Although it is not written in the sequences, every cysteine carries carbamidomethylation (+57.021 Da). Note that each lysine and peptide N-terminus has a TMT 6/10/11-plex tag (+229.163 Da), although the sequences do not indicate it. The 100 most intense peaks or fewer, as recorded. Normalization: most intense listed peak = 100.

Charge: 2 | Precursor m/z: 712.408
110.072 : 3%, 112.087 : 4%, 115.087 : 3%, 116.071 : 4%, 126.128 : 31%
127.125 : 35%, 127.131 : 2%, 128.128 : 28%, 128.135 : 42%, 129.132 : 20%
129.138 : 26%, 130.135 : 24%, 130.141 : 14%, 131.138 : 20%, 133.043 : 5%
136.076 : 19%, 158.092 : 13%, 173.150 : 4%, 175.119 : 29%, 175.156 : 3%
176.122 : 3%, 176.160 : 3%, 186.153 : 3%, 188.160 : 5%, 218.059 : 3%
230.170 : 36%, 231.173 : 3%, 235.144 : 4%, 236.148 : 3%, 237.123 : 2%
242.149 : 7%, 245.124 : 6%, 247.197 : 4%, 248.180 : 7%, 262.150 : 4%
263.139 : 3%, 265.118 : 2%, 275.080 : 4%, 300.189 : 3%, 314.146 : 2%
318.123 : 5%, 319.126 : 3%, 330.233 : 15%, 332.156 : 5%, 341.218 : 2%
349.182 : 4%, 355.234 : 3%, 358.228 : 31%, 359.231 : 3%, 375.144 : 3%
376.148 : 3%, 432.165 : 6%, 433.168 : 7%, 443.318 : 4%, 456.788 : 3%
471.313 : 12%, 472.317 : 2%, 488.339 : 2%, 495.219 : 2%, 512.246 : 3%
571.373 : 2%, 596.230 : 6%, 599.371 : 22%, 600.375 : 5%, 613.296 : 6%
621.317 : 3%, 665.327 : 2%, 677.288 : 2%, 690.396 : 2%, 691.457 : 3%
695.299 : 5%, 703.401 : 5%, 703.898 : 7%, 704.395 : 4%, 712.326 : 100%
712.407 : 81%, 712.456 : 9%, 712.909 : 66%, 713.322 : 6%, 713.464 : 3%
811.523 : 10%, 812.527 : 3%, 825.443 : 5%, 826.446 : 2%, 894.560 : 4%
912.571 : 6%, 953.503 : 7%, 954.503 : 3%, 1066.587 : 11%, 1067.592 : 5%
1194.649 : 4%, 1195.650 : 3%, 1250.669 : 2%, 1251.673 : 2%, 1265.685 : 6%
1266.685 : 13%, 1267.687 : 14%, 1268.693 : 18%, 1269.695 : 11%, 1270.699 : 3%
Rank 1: QLQLVTYSSR
How sure: 0.99
Elemental formula: C60[13C]4H107N16[15N]O19 | Share of listed intensity explained: 69% | Backbone bonds with an ion: 8 of 9 | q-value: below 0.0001 | Protein match: Beta-1,4 N-acetylgalactosaminyltransferase 1 (B4galnt1, Q09200) | Protein positions: 219-228 | Organism: Mus musculus | Neutral mass: 1422.801 Da | Order not fixed by the main ion series: L4-V5
Assigned peaks: [(175.119, "y1"), (262.150, "y2"), (349.182, "y3"), (512.246, "y4"), (613.296, "y5"), (825.443, "y7"), (953.503, "y8"), (1066.587, "y9"), (358.228, "b1"), (471.313, "b2"), (599.371, "b3"), (811.523, "b5"), (912.571, "b6"), (158.092, "y1-NH3"), (245.124, "y2-NH3"), (332.156, "y3-NH3"), (495.219, "y4-NH3"), (894.560, "b6-H2O"), (330.233, "a1"), (443.318, "a2"), (571.373, "a3"), (703.401, "prec-H2O++"), (703.898, "prec-NH3++"), (712.407, "prec++"), (237.123, "internal TY-CO"), (242.149, "internal LQ"), (265.118, "internal TY"), (341.218, "internal QLV"), (355.234, "internal LQL"), (112.087, "Imm-R-NH3"), (136.076, "Imm-Y"), (230.170, "cleaved tag"), (126.128, "reporter"), (127.125, "reporter"), (127.131, "reporter"), (128.128, "reporter"), (128.135, "reporter"), (129.132, "reporter"), (129.138, "reporter"), (130.135, "reporter"), (130.141, "reporter"), (131.138, "reporter"), (176.122, "y1 iso1"), (231.173, "cleaved tag iso1"), (359.231, "b1 iso1"), (472.317, "b2 iso1"), (600.375, "b3 iso1"), (704.395, "prec-NH3++ iso1"), (712.909, "prec++ iso1"), (812.527, "b5 iso1"), (826.446, "y7 iso1"), (954.503, "y8 iso1"), (1067.592, "y9 iso1")]

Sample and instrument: Sample species: Mus musculus. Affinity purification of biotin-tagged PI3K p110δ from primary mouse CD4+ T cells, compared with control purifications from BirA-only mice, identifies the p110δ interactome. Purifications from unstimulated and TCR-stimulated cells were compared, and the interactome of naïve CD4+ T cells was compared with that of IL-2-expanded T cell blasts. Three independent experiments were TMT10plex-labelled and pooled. Sample details: material: CD4+ T cell blasts; extract: streptavidin affinity purification; mixed: p110δ-AviTag vs control pull-down, unstimulated vs TCR-stimulated. Proteolysis was carried out with trypsin. Spectra from Q Exactive Plus, fragmentation method HCD.